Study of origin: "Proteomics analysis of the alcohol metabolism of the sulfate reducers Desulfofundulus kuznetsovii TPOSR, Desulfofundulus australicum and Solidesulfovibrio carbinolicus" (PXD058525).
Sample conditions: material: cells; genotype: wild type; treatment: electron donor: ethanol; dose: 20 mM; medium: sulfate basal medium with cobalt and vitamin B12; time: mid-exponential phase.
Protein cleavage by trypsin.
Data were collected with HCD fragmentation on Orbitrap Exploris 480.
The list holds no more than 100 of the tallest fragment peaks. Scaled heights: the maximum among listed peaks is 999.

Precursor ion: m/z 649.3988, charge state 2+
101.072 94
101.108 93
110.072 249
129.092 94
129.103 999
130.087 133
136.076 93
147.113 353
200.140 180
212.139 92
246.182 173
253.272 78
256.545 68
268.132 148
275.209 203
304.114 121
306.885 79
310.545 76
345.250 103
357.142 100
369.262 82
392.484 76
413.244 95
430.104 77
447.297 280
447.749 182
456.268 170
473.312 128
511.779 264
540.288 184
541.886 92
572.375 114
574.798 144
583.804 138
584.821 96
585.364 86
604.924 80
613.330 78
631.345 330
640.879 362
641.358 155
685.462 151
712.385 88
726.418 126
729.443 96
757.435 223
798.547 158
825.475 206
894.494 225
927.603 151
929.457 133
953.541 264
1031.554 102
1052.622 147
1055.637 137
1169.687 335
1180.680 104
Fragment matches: [(147.113, "y1 +K"), (246.182, "y2 +V"), (345.250, "y3 +V"), (473.312, "y4 +Q"), (572.375, "y5 +V"), (685.462, "y6 +L"), (798.547, "y7 +L"), (927.603, "y8 +E"), (1055.637, "y9 +Q"), (1169.687, "y10 +N"), (613.330, "b5"), (726.418, "b6 +L"), (825.475, "b7 +V"), (413.244, "b7^2"), (953.541, "b8 +Q"), (1052.622, "b9 +V"), (129.103, "y1-18"), (130.087, "y1-17"), (101.108, "a1"), (640.879, "p-17^2"), (101.072, "Q immonium")]
Shortlist: {"KNQELLVQVVK": 0.99}
Elemental formula: C58H104N16O17
Calculated mass: 1296.7765 Da
Precursor mass error: +5.0 ppm
Share of listed intensity explained: 47%
Precursor neutral mass: 1296.783 Da